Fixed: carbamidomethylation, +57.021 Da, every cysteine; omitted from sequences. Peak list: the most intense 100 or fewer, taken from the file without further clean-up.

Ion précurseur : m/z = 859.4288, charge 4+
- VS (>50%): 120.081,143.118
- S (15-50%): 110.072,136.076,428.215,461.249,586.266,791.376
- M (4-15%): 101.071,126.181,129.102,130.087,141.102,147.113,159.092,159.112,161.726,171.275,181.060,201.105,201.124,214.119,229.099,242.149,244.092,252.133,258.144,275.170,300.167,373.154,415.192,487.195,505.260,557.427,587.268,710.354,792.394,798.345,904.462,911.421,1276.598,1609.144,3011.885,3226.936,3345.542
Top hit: IWDVNVNSVVSTFPMGSNVLDQQLGCLWQK
ID confidence: 60%
Alternative assignments: nothing close
Precursor neutral mass: 3433.686 Da
Peak assignments:
* 101.071 = imm Q
* 120.081 = imm F
* 129.102 = y1-18
* 130.087 = y1-17
* 147.113 = y1
* 159.092 = imm W
* 258.144 = y2-17
* 275.170 = y2
* 300.167 = b2
* 415.192 = b3
* 461.249 = y3
* 487.195 = int PMGSN
* 710.354 = b6-17
* 791.376 = y6
* 792.394 = y13-18^2+
* 904.462 = y7
* 911.421 = b8-17

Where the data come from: organism=Mus musculus. Hippocampi homogenised in 25 mM ammonium bicarbonate, digested in-solution with trypsin, and analysed by label-free LC-MS/MS on a Q Exactive. Conditions of this sample: strain: C57BL/6J; material: hippocampus; time: 7 days after status epilepticus induction. The digestion used trypsin. The mass spectrometer was Q Exactive.